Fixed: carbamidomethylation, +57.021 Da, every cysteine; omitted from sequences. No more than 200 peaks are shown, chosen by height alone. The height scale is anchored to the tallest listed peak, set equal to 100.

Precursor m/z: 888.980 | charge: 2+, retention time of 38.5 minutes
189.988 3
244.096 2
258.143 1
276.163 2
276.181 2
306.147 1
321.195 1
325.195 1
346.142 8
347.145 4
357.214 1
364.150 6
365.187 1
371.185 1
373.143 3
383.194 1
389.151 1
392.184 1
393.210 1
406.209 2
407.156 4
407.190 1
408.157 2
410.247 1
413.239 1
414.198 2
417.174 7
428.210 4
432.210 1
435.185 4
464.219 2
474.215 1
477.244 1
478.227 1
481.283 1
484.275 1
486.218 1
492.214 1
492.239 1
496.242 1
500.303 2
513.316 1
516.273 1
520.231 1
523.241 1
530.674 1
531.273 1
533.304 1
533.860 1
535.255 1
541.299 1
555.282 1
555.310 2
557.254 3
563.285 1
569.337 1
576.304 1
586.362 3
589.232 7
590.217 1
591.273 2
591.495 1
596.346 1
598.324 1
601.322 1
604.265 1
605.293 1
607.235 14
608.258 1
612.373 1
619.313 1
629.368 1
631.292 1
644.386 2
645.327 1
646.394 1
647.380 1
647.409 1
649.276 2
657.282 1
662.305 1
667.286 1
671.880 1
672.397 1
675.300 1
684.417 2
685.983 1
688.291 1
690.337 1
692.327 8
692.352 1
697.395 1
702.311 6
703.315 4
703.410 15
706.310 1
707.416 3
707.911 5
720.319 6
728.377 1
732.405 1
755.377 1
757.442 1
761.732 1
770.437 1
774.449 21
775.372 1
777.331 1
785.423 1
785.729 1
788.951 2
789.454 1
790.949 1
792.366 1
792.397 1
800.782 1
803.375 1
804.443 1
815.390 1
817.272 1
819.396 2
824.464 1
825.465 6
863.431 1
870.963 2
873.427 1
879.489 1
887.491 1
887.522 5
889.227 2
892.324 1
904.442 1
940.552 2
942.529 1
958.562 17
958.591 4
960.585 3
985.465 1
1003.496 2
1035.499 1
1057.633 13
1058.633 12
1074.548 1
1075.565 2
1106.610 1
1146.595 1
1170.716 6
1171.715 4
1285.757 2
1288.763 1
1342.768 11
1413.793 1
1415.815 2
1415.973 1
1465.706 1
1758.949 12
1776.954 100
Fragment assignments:
y2	276.163
y4	533.304
y5	646.394
y6	703.410
y7	774.449
y9	958.562
y10	1057.633
y11	1170.716
y12	1285.757
y13	1342.768
y13^2	671.880
y14	1413.793
y14^2	707.416
y15^2	788.951
y16^2	824.464
b3	364.150
b4	435.185
b5	492.214
b6	607.235
b7	720.319
b8	819.396
b10	1003.496
b11	1074.548
y4-NH3	516.273
y5-NH3	629.368
y9-H2O	940.552
b3-H2O	346.142
b4-H2O	417.174
b6-H2O	589.232
b7-H2O	702.311
a4	407.190
a7	692.327
prec	1776.954
int. KE	258.143
int. AYA	306.147
int. YAGD	407.156
b3-H2O iso1	347.145
int. YAGD iso1	408.157
b7-H2O iso1	703.315
y15^2 iso1	789.454
y10 iso1	1058.633
y11 iso1	1171.715
Ranking:
1. EAYAGDIVALAGLKETR (0.99)
Share of listed intensity explained: 65%; Organism: Caulobacter vibrioides; Precursor neutral mass: 1775.945 Da; Residues the ladder does not order: A9-L10, K14-E15, T16-R17

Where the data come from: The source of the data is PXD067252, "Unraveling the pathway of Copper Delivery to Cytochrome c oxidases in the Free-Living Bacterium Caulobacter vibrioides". Organism: Caulobacter vibrioides NA1000. The sample was digested using trypsin. Data acquired on timsTOF Pro.